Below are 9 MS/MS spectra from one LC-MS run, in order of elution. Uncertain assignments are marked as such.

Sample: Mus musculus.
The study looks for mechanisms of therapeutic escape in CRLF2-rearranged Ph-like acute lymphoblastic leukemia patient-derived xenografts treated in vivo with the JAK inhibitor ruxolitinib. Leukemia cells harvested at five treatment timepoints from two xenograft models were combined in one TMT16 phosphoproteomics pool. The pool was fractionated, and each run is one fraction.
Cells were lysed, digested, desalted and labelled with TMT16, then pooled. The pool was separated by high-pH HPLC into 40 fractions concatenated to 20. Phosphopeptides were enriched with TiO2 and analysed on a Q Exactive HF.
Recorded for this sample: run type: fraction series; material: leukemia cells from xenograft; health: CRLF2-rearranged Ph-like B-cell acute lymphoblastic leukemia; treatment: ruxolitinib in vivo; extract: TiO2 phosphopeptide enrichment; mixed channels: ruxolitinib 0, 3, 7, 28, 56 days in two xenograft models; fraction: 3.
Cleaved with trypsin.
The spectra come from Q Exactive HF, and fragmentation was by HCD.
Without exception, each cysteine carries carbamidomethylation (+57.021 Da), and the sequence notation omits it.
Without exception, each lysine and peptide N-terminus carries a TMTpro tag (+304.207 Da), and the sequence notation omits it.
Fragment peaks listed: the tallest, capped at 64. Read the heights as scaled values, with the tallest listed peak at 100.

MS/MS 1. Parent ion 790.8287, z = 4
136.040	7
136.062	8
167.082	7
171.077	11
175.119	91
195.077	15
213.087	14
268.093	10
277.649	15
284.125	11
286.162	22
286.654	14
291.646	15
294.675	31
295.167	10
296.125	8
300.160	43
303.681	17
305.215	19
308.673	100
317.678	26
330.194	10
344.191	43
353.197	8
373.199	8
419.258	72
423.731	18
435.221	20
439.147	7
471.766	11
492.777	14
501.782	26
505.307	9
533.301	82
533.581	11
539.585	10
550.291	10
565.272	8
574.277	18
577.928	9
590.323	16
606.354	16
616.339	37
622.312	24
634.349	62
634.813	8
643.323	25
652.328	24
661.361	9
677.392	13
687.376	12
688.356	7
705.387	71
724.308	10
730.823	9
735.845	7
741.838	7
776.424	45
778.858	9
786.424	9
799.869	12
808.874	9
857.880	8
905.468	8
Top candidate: NNTAADT[+79.9663]EDEES[+79.9663]DGEDRGGGTSGVRR with an M+1 precursor (prob. 50%) / NNTAADT[+79.9663]EDEESDGEDRGGGTS[+79.9663]GVRR with an M+1 precursor (prob. 25%) / NNTAADT[+79.9663]EDEESDGEDRGGGT[+79.9663]SGVRR with an M+1 precursor (prob. 15%) / another sequence or form (prob. 10%)
Observed mass: 3159.286 Da (M+1 peak)
Peak annotations (first sequence): 175.119 = y1, 423.731 = y9^2, 501.782 = y10^2, 373.199 = y11^3, 652.328 = y13^2, 435.221 = y13^3, 419.258 = b1, 533.301 = b2, 634.349 = b3, 705.387 = b4, 776.424 = b5, 492.777 = y10-18^2, 550.291 = y11-18^2, 643.323 = y13-18^2, 808.874 = y16-98^2, 616.339 = b3-18, 687.376 = b4-18, 688.356 = b4-17, 505.307 = a2, 606.354 = a3, 677.392 = a4, 305.215 = tag ion

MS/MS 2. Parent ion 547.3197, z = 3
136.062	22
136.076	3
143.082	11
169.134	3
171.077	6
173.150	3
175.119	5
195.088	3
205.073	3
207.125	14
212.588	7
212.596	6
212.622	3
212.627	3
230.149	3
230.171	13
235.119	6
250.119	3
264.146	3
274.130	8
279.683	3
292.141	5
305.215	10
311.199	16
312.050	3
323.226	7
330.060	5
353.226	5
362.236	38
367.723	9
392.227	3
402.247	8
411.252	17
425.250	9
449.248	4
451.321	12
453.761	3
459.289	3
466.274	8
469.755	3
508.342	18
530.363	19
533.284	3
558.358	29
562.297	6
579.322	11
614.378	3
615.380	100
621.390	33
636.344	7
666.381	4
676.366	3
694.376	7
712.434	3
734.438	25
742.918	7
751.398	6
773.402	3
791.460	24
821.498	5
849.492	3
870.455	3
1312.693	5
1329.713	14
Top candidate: GPVGPHGP[+15.9949]P[+15.9949]GK (prob. 90%)
Modified residues: oxidation on P8 and oxidation on P9; Observed mass: 1638.937 Da
Peak annotations: 451.321 = y1, 508.342 = y2, 621.390 = y3, 311.199 = y3^2, 734.438 = y4, 367.723 = y4^2, 791.460 = y5, 362.236 = b1, 459.289 = b2, 558.358 = b3, 615.380 = b4, 712.434 = b5, 849.492 = b6, 425.250 = b6^2, 453.761 = b7^2, 533.284 = y8-17^2, 530.363 = a3, 821.498 = a6, 143.082 = int. GP[+15.9949]-28, 171.077 = int. GP[+15.9949], 195.088 = int. HG, 207.125 = int. PH-28, 235.119 = int. PH, 292.141 = int. GPH, 305.215 = tag ion

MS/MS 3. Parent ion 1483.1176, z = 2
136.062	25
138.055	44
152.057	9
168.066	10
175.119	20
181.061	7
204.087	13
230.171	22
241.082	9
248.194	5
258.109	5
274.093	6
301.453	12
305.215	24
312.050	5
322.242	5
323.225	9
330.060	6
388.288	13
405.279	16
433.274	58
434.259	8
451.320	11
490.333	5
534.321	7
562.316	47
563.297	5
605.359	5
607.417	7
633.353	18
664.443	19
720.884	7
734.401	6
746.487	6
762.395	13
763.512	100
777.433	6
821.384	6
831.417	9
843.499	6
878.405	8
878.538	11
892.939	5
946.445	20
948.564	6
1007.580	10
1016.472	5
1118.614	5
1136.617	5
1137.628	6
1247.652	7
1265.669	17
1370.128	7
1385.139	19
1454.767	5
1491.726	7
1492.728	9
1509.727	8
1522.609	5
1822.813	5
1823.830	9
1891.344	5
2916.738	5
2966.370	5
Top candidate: QEAES[+79.9663]DS[+79.9663]EDEDEEEDVGKR with an M+1 precursor (prob. 99%)
Modified residues: phosphorylation on S5 and phosphorylation on S7; Observed mass: 2964.221 Da (M+1 peak)
Peak annotations: 175.119 = y1, 607.417 = y2, 664.443 = y3, 763.512 = y4, 878.538 = y5, 1007.580 = y6, 1136.617 = y7, 1265.669 = y8, 1509.727 = y10, 433.274 = b1, 562.316 = b2, 633.353 = b3, 762.395 = b4, 746.487 = y4-17, 1118.614 = y7-18, 1247.652 = y8-18, 1491.726 = y10-18, 1822.813 = y13-98, 831.417 = b5-98, 946.445 = b6-98, 405.279 = a1, 534.321 = a2, 605.359 = a3, 734.401 = a4, 490.333 = int. GK, 305.215 = tag ion, 1137.628 = y7+i, 1492.728 = y10-18+i, 1823.830 = y13-98+i

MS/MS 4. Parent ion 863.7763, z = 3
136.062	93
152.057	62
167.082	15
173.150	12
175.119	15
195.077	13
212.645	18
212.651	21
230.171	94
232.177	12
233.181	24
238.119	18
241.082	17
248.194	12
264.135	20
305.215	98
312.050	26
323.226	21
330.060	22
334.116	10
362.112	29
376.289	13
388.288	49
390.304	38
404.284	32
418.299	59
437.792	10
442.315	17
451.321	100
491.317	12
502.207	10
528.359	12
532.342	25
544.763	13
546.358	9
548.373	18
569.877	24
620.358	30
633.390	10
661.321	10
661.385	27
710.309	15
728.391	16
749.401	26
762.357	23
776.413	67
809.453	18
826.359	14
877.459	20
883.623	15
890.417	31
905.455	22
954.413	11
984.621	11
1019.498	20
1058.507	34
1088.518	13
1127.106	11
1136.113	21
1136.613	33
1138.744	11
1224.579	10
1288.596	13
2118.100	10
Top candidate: LNEDENS[+79.9663]AEM[+15.9949]ATKK with an M+1 precursor (prob. 98%)
Modified residues: phosphorylation on S7 and oxidation on M10; Observed mass: 2588.307 Da (M+1 peak)
Peak annotations: 451.321 = y1, 883.623 = y2, 442.315 = y2^2, 528.359 = y4^2, 418.299 = b1, 532.342 = b2, 661.385 = b3, 776.413 = b4, 905.455 = b5, 1019.498 = b6, 1138.744 = y5-64, 1088.518 = b7-98, 1288.596 = b9-98, 390.304 = a1, 633.390 = a3, 877.459 = a5, 305.215 = tag ion

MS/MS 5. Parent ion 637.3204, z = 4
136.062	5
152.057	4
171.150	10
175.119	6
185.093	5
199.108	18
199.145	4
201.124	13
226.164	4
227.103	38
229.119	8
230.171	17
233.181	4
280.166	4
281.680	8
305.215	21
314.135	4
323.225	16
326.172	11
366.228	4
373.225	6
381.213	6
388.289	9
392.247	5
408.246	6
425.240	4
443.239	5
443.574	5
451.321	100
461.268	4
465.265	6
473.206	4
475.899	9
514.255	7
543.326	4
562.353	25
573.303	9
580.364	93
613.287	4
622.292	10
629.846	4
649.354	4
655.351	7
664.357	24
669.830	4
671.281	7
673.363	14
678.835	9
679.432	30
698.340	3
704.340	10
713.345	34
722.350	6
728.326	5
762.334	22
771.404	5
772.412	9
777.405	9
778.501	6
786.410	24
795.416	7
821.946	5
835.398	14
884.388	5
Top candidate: SS[+79.9663]RRSS[+79.9663]SELSPEVVEK with an M+1 precursor (prob. 45%) / SS[+79.9663]RRS[+79.9663]SSELSPEVVEK with an M+1 precursor (prob. 30%) / SSRRS[+79.9663]S[+79.9663]SELSPEVVEK with an M+1 precursor (prob. 10%)
Observed mass: 2545.252 Da (M+1 peak)
Peak annotations (first sequence): 451.321 = y1, 226.164 = y1^2, 580.364 = y2, 679.432 = y3, 778.501 = y4, 392.247 = b1, 671.281 = b8^2, 884.388 = b12^2, 562.353 = y2-18, 281.680 = y2-18^2, 461.268 = b2-98, 514.255 = b6-98^2, 622.292 = b8-98^2, 678.835 = b9-98^2, 722.350 = b10-98^2, 762.334 = b10-18^2, 835.398 = b12-98^2, 171.150 = int. VV-28, 185.093 = int. SP, 199.108 = int. PE-28, 199.145 = int. VV, 201.124 = int. LS, 227.103 = int. PE, 229.119 = int. EV, 314.135 = int. SPE, 326.172 = int. PEV, 425.240 = int. PEVV, 305.215 = tag ion

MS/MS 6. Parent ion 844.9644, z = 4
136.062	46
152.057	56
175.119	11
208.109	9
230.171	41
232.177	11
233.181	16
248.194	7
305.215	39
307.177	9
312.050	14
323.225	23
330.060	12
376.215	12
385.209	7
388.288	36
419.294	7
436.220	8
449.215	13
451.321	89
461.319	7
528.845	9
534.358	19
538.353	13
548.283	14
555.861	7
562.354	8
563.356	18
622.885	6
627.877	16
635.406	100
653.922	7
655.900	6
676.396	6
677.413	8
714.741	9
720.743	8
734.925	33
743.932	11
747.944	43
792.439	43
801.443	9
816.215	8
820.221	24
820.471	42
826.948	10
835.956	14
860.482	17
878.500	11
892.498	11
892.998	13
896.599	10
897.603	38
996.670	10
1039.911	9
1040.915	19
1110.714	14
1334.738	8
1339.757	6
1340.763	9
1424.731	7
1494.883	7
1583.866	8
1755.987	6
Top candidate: RKYS[+79.9663]EVDDSLPSGGEKPSK with an M+1 precursor (prob. 99%)
Modified residues: phosphorylation on S4; Observed mass: 3375.828 Da (M+1 peak)
Peak annotations: 451.321 = y1, 538.353 = y2, 635.406 = y3, 534.358 = y4^2, 655.900 = y7^2, 1494.883 = y9, 747.944 = y9^2, 461.319 = b1, 528.845 = b3^2, 563.356 = b4-98^2, 627.877 = b5-98^2, 677.413 = b6-98^2, 734.925 = b7-98^2, 1583.866 = b8-98, 792.439 = b8-98^2, 835.956 = b9-98^2, 892.498 = b10-98^2, 820.221 = parent-98^4, 385.209 = int. SLPS, 562.354 = int. EK, 676.396 = int. GGEK, 860.482 = int. PSGGEK, 305.215 = tag ion, 820.471 = parent-98^4+i, 892.998 = b10-98^2+i

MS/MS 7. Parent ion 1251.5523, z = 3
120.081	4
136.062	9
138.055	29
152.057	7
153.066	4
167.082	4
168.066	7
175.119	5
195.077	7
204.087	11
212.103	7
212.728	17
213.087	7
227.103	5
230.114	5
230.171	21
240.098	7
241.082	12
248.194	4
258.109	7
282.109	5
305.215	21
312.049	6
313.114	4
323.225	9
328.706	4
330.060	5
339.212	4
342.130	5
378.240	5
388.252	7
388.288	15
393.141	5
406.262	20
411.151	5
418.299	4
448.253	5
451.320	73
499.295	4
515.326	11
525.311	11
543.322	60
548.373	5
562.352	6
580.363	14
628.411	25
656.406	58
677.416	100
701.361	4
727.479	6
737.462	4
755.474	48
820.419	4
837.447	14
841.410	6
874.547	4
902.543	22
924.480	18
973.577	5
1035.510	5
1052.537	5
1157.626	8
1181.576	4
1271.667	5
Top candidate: THIVFAS[+79.9663]DNES[+79.9663]ETEETSTQEQSCPEK with an M+1 precursor (prob. 20%) / THIVFAS[+79.9663]DNESETEETS[+79.9663]TQEQSCPEK with an M+1 precursor (prob. 15%) / THIVFAS[+79.9663]DNESETEET[+79.9663]STQEQSCPEK with an M+1 precursor (prob. 10%) / THIVFAS[+79.9663]DNESET[+79.9663]EETSTQEQSCPEK with an M+1 precursor (prob. 10%) / another sequence or form (prob. 45%)
Observed mass: 3751.635 Da (M+1 peak)
Peak annotations (first sequence): 451.320 = y1, 580.363 = y2, 677.416 = y3, 339.212 = y3^2, 837.447 = y4, 924.480 = y5, 1052.537 = y6, 1181.576 = y7, 406.262 = b1, 543.322 = b2, 656.406 = b3, 328.706 = b3^2, 755.474 = b4, 378.240 = b4^2, 902.543 = b5, 973.577 = b6, 562.352 = y2-18, 820.419 = y4-17, 1035.510 = y6-17, 525.311 = b2-18, 737.462 = b4-18, 1157.626 = b8-98, 1271.667 = b9-98, 515.326 = a2, 628.411 = a3, 727.479 = a4, 874.547 = a5, 212.103 = int. TQ-18, 227.103 = int. PE, 230.114 = int. TQ, 240.098 = int. QE-18, 258.109 = int. QE, 120.081 = imm. F, 305.215 = tag ion

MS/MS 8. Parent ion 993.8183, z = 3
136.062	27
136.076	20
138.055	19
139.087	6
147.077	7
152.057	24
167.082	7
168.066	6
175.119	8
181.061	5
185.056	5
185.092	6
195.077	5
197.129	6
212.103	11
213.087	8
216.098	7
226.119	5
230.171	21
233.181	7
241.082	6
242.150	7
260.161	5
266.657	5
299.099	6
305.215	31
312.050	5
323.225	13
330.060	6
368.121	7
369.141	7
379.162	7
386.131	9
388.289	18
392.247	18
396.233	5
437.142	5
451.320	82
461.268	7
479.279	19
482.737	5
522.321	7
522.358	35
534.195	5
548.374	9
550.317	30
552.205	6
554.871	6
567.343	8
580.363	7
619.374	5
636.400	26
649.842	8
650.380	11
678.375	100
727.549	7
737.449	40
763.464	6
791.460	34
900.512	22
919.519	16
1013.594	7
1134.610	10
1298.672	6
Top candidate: SSAQLQTNYPS[+79.9663]SDN[+0.9840]SLYTNAK with an M+1 precursor (prob. 40%) / SSAQLQTN[+0.9840]YPS[+79.9663]SDNSLYTNAK with an M+1 precursor (prob. 20%) / SSAQLQTNYPS[+79.9663]SDNSLYTNAK with an M+2 precursor (prob. 10%) / SSAQLQTNYPSS[+79.9663]DNSLYTNAK with an M+2 precursor (prob. 10%) / another sequence or form (prob. 20%)
Observed mass: 2978.433 Da (M+1 peak)
Peak annotations (first sequence): 451.320 = y1, 522.358 = y2, 636.400 = y3, 737.449 = y4, 900.512 = y5, 1013.594 = y6, 392.247 = b1, 479.279 = b2, 550.317 = b3, 678.375 = b4, 791.460 = b5, 919.519 = b6, 1134.610 = b8, 619.374 = y3-17, 461.268 = b2-18, 522.321 = a3, 650.380 = a4, 763.464 = a5, 216.098 = int. TN, 242.150 = int. QL, 379.162 = int. TNY, 136.076 = imm. Y, 305.215 = tag ion

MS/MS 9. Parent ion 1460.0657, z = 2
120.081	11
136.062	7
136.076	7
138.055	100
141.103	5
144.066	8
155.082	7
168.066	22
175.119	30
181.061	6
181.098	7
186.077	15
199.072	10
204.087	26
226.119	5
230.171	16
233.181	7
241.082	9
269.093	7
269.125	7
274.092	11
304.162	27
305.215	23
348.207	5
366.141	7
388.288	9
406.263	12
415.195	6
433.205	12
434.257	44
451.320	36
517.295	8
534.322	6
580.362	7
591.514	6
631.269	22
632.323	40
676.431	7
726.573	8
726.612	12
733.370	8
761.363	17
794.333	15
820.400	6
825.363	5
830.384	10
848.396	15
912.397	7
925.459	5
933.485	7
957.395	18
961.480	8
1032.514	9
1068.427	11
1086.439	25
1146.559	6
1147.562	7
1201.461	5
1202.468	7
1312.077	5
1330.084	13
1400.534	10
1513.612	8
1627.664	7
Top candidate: EM[+15.9949]DESLANLS[+79.9663]EDEYYS[+79.9663]EEER with an M+1 precursor (prob. 65%) / EM[+15.9949]DES[+79.9663]LANLSEDEYYS[+79.9663]EEER with an M+1 precursor (prob. 15%) / another sequence or form (prob. 20%)
Observed mass: 2918.117 Da (M+1 peak)
Peak annotations (first sequence): 175.119 = y1, 304.162 = y2, 433.205 = y3, 434.257 = b1, 825.363 = b4, 912.397 = b5, 415.195 = y3-18, 631.269 = y5-98, 794.333 = y6-98, 957.395 = y7-98, 1086.439 = y8-98, 1201.461 = y9-98, 517.295 = b2-64, 632.323 = b3-64, 761.363 = b4-64, 848.396 = b5-64, 961.480 = b6-64, 1032.514 = b7-64, 1146.559 = b8-64, 406.263 = a1, 136.076 = imm. Y, 305.215 = tag ion, 1147.562 = b8-64+i, 1202.468 = y9-98+i